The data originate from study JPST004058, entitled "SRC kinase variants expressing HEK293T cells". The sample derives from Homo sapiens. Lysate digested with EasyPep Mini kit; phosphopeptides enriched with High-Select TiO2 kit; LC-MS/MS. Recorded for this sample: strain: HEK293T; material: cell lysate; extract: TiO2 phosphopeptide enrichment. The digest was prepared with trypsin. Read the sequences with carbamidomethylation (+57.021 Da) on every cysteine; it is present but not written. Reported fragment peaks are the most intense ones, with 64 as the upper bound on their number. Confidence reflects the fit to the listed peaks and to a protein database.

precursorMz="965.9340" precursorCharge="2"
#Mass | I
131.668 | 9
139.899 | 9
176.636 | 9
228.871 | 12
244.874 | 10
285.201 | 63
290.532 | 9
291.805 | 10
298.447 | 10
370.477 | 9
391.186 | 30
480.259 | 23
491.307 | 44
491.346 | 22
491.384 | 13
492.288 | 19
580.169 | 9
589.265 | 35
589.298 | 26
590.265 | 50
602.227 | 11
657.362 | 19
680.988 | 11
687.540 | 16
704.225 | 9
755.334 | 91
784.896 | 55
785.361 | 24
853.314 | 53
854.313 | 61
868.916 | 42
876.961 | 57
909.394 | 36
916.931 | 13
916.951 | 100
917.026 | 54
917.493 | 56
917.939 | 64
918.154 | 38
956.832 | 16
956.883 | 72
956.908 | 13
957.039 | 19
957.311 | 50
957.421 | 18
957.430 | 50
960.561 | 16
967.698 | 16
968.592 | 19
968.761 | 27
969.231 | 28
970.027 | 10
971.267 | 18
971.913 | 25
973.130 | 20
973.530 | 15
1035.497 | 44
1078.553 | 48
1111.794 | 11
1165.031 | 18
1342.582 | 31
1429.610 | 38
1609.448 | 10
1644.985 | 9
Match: RKHS(+79.97)PS(+79.97)PPPPTPTESR
Assignment confidence: high
Other contenders: n/a
Monoisotopic mass: 1929.8499 Da; Error: +1.8 ppm; Explained intensity: 27%; Bonds covered: 5 of 15; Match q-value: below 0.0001; Residues the ladder does not order: R1-K2, H3-S4, P5-S6, P7-T11, P12-T13, E14-R16
Fragment annotation:
- y3, 391.186
- y5, 589.298
- y10, 1078.553
- b2, 285.201
- b4, 589.265
- b6, 853.314
- b11, 1342.582
- b6-98, 755.334
- prec-98(2+), 916.951
- prec-18(2+), 956.908
- prec-17(2+), 957.421